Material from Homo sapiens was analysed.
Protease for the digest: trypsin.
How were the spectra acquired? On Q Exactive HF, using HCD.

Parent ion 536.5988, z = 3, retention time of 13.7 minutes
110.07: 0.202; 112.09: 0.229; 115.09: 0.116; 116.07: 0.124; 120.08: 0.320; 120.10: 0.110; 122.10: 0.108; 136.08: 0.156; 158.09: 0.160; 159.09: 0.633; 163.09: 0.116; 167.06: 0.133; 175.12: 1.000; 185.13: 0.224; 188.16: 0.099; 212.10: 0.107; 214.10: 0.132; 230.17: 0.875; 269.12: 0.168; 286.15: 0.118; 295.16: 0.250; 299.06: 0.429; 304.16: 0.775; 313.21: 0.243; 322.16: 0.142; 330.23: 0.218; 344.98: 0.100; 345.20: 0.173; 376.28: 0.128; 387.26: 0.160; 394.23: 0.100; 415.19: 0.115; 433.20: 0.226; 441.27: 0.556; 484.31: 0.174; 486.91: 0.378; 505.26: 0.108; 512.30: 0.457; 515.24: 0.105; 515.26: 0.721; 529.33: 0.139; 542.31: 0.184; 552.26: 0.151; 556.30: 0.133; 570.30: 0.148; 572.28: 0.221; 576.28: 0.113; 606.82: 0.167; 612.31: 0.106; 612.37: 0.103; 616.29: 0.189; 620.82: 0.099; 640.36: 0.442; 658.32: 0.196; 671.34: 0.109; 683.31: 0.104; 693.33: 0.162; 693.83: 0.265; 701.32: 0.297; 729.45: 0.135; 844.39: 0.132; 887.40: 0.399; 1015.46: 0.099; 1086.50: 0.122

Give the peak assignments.
y1 +R 175.12, y2 +E 304.16, y3 +E 433.20, y4²⁺ +R 295.16, y8²⁺ 552.26, y9²⁺ +Q 616.29, b2 +[+229.1629]-M[+15.9949]Q 505.26, y1-NH3 158.09, y2-H2O 286.15, y3-H2O 415.19, y4-NH3 572.28, y5-NH3 701.32, y6-NH3 887.40, y7-NH3 1015.46, y8-NH3 1086.50, b2-CH4SO 441.27, b3-CH4SO 512.30, b4-CH4SO 640.36, precursor-CH4SO³⁺ 515.26, imm. R-NH3 112.09, imm. W 159.09, tag ion 230.17

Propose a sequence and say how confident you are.
1. [+229.1629]-M[+15.9949]QAQWEREER (confidence 99%)

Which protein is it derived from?
Scaffold attachment factor B1 (SAFB, Q15424), residues 633 to 642.